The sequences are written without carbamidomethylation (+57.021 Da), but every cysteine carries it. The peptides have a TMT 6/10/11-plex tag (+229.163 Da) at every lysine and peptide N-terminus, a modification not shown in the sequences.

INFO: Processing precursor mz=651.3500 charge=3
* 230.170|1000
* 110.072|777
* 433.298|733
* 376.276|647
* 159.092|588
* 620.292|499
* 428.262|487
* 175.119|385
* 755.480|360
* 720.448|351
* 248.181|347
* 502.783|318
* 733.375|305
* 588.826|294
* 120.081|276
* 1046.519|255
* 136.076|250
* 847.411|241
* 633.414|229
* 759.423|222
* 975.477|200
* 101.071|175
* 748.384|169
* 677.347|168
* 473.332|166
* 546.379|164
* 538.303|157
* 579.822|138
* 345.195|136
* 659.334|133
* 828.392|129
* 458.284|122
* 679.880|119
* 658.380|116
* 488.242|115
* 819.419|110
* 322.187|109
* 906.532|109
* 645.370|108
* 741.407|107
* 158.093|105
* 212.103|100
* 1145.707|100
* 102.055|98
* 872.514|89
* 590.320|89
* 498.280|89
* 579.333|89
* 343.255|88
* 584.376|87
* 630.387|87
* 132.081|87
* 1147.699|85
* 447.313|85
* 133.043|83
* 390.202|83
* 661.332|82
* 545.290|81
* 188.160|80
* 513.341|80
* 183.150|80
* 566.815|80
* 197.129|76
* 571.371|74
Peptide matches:
- CTELNQAWSSLGK 99%
Mods: only the fixed ones; Theoretical neutral mass: 1951.0239 Da; Error: +2.2 ppm; Bonds covered: 11 of 12; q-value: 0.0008; From protein: Spectrin alpha chain, non-erythrocytic 1 (SPTAN1, Q13813); Protein positions: 1314-1326
Identified fragments:
101.071  imm. Q
102.055  imm. E
133.043  imm. C(cam)
159.092  imm. W
230.170  cleaved tag
376.276  y1+
390.202  b1+
433.298  y2+
546.379  y3+
620.292  b3+
633.414  y4+
720.448  y5+
733.375  b4+
819.419  a5+
847.411  b5+
906.532  y6+
975.477  b6+
1046.519  b7+

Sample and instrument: Origin (species): Homo sapiens. Sample details: run type: fraction series; material: synovial tissue; mixed groups: rheumatoid arthritis pools and osteoarthritis pools; extract: high pH reversed-phase peptide fraction. Protease: trypsin. Recorded with HCD fragmentation (instrument: Q Exactive).